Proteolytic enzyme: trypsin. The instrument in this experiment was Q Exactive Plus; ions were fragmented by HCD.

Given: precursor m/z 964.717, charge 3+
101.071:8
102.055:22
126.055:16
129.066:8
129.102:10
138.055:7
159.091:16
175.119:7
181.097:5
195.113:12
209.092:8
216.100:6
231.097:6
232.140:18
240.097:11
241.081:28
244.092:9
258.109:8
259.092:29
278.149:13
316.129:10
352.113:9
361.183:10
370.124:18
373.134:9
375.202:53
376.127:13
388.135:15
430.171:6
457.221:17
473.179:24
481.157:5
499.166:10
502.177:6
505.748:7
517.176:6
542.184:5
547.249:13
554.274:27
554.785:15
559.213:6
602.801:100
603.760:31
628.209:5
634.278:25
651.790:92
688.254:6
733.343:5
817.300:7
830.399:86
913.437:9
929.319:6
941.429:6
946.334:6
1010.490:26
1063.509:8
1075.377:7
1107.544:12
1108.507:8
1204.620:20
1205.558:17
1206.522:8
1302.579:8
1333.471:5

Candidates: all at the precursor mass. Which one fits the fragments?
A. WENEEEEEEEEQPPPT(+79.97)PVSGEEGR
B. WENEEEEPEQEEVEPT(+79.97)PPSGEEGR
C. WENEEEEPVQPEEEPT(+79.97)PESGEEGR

Select A (WENEEEEEEEEQPPPT(+79.97)PVSGEEGR). How many b and y ions does each candidate match? 18 for A, 12 for B and 12 for C.

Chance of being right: 0.99
Labelled peaks:
| m/z | ion |
|---|---|
| 101.071 | Q immonium |
| 102.055 | E immonium |
| 159.091 | W immonium |
| 175.119 | y1 |
| 181.097 | y3^2 |
| 195.113 | int(PP) |
| 231.097 | int(EE-CO) |
| 232.140 | y2 |
| 240.097 | int(EQ-H2O) |
| 241.081 | int(EE-H2O) |
| 244.092 | int(EN) |
| 258.109 | int(EQ) |
| 259.092 | int(EE) |
| 316.129 | b2 |
| 361.183 | y3 |
| 370.124 | int(EEE-H2O) |
| 373.134 | int(ENE) |
| 376.127 | int(PPT(+79.97)) |
| 388.135 | int(EEE) |
| 430.171 | b3 |
| 457.221 | y9-H3PO4^2 |
| 473.179 | int(PPPT(+79.97)) |
| 502.177 | int(ENEE) |
| 505.748 | y10-H3PO4^2 |
| 517.176 | int(EEEE) |
| 542.184 | b4-NH3 |
| 547.249 | y5 |
| 554.274 | y11-H3PO4^2 |
| 559.213 | b4 |
| 602.801 | y12-H3PO4^2 |
| 634.278 | y6 |
| 651.790 | y12^2 |
| 688.254 | b5 |
| 733.343 | y7 |
| 817.300 | b6 |
| 830.399 | y8 |
| 913.437 | y9-H3PO4 |
| 929.319 | b7-NH3 |
| 946.334 | b7 |
| 1010.490 | y10-H3PO4 |
| 1075.377 | b8 |
| 1107.544 | y11-H3PO4 |
| 1302.579 | y12 |
| 1333.471 | b10 |